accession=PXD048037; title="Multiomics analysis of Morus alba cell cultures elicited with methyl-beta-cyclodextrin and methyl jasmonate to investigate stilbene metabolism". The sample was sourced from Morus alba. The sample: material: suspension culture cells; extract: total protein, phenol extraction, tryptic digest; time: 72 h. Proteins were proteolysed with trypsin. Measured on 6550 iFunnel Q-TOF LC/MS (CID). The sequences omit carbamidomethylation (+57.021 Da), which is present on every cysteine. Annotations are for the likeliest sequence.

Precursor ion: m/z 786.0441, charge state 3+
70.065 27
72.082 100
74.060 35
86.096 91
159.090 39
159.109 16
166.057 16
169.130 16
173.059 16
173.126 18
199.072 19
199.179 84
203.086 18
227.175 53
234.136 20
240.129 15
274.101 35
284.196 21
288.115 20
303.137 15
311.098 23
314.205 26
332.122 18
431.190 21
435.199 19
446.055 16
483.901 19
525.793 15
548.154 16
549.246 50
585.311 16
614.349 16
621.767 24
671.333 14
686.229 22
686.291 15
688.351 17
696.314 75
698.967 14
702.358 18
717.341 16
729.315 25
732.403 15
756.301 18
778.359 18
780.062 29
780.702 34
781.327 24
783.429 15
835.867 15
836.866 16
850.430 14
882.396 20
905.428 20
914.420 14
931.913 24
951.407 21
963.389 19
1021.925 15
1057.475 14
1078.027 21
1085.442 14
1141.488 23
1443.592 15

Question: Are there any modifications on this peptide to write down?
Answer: No, none.

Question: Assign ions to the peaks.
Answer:
- 74.060: y1 2+
- 435.199: y3
- 549.246: y4
- 696.314: y5
- 882.396: y6
- 1141.488: y9
- 621.767: y10 2+
- 686.291: y11 2+
- 778.359: y13 2+
- 227.175: b2
- 314.205: b3
- 702.358: b7
- 951.407: y7-H2O
- 783.429: b8-H2O
- 199.179: a2
- 274.101: int TGD
- 284.196: int AVI
- 72.082: immonium V
- 86.096: immonium L/I
- 159.090: immonium W

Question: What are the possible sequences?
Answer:
* LLSSETAVIAETGDSWFNCQK (99%)

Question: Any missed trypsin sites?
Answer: The peptide contains none.

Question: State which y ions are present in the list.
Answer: y1, y3, y4, y5, y6, y9, y10, y11 and y13.